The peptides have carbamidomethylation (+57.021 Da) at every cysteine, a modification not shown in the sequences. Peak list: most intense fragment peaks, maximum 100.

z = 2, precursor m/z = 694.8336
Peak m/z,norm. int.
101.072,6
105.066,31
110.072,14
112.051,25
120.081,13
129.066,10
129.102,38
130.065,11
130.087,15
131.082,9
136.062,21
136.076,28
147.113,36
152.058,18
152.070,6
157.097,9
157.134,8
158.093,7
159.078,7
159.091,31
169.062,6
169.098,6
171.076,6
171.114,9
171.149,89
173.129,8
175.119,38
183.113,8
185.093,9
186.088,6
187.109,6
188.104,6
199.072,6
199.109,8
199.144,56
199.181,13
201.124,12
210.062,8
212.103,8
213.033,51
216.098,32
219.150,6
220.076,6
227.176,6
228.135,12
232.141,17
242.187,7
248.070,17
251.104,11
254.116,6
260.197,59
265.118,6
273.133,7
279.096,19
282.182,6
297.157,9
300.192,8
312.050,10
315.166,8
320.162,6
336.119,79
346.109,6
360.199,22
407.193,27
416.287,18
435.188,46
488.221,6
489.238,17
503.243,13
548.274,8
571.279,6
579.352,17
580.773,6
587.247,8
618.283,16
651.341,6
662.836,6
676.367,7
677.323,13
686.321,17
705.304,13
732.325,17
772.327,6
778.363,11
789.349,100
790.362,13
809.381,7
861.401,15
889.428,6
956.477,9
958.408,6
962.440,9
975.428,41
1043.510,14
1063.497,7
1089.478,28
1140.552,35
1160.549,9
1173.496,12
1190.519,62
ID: VVTNWGNEEQGR
Assignment confidence: 0.99
Theoretical neutral mass: 1387.6480 Da
Explained intensity: 37%
Backbone bonds with an ion: 10 of 11
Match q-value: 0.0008
Protein: Small ribosomal subunit protein eS12 (rps-12, P49196)
Protein positions: 118-129
Observed mass: 1387.653 Da
Peptide ends: one end was not made by the enzyme
Interpreted peaks: 101.072 [imm Q], 158.093 [y1-NH3], 159.091 [imm W], 171.149 [a2], 175.119 [y1], 199.144 [b2], 232.141 [y2], 282.182 [b3-H2O], 297.157 [int(VTN-H2O)], 300.192 [b3], 315.166 [int(VTN)], 360.199 [y3], 488.221 [y8^2+], 489.238 [y4], 587.247 [y10-NH3^2+], 618.283 [y5], 686.321 [prec-NH3^2+], 732.325 [y6], 772.327 [y7-NH3], 789.349 [y7], 958.408 [y8-NH3], 975.428 [y8], 1089.478 [y9], 1173.496 [y10-NH3], 1190.519 [y10]

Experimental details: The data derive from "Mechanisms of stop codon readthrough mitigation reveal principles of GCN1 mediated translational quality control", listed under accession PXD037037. Species listed for the study: Caenorhabditis elegans and Homo sapiens. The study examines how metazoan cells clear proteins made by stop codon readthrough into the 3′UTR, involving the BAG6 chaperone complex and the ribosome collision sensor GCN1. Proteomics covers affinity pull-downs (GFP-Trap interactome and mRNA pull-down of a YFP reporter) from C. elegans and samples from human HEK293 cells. Proteins were proteolysed with trypsin. How were the spectra acquired? On Q Exactive HF, using HCD.